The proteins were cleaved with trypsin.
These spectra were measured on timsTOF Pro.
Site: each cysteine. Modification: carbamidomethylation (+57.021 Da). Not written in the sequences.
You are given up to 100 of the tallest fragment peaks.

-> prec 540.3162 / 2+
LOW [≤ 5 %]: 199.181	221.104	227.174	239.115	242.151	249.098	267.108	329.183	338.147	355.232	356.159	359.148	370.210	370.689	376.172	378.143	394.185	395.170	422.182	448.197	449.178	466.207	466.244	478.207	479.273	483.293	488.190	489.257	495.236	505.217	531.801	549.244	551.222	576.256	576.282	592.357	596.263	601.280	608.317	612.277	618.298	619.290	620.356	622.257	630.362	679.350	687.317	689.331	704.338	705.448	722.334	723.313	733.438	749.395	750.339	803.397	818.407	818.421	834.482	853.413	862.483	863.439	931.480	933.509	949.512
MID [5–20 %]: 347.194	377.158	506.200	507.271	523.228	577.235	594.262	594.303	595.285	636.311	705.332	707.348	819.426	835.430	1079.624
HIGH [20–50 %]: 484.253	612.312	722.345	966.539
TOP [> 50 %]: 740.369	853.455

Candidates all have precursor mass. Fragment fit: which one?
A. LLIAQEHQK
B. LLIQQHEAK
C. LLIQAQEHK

B

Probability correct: 0.99
Peak assignments: a2 at 199.18, b2 at 227.17, HE-28 internal at 239.12, IQ internal at 242.15, HE-18 internal at 249.10, HE internal at 267.11, y3-18 at 329.18, HEA internal at 338.15, y3 at 347.19, LIQ internal at 355.23, IQQ internal at 370.21, y6^2+ at 370.69, QHE-18 internal at 377.16, QQH internal at 394.19, QHE internal at 395.17, QHEA internal at 466.21, y4-18 at 466.24, LIQQ internal at 483.29, y4 at 484.25, IQQH internal at 507.27, QQHE internal at 523.23, parent-17^2+ at 531.80, y5-18 at 594.30, y5-17 at 595.29, y5 at 612.31, b6 at 733.44, y6 at 740.37, a7 at 834.48, y7 at 853.46, b7 at 862.48, b8 at 933.51, y8-17 at 949.51, y8 at 966.54, parent at 1079.62